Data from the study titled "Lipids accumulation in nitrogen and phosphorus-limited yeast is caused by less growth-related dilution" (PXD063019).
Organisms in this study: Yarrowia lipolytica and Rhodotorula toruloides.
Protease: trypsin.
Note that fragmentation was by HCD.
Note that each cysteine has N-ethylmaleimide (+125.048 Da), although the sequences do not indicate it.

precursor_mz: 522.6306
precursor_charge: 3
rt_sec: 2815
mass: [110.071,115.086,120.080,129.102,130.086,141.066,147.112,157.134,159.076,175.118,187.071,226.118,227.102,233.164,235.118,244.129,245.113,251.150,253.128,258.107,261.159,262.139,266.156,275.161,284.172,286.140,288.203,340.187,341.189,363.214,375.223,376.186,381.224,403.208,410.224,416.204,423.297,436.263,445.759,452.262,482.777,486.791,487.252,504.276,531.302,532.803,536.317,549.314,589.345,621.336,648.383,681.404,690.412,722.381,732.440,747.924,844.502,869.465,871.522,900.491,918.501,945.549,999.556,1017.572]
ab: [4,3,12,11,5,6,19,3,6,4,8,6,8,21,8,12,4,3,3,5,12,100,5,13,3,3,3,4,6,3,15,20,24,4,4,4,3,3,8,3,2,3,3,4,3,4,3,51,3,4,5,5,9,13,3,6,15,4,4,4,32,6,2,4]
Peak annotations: 147.112 (y1), 284.172 (y2), 381.224 (y3), 452.262 (y4), 549.314 (y5), 275.161 (y5++), 648.383 (y6), 844.502 (y8), 945.549 (y9), 690.412 (y13++), 747.924 (y14++), 187.071 (b2), 258.107 (b3), 621.336 (b6), 722.381 (b7), 410.224 (b8++), 918.501 (b9), 1017.572 (b10), 129.102 (y1-H2O), 130.086 (y1-NH3), 363.214 (y3-H2O), 532.803 (y10-H2O++), 589.345 (y11-H2O++), 681.404 (y13-H2O++), 900.491 (b9-H2O), 999.556 (b10-H2O), 159.076 (a2), 235.118 (int PH), 251.150 (int LH), 403.208 (int PAPH), 110.071 (immonium H)
Candidate: ADALLHTPVVPAPHK
Confidence: very high
Calculated monoisotopic mass: 1564.8726 Da
Mass error: -1.7 ppm
Bonds covered: 12 of 14
Order taken from the database: L4-H6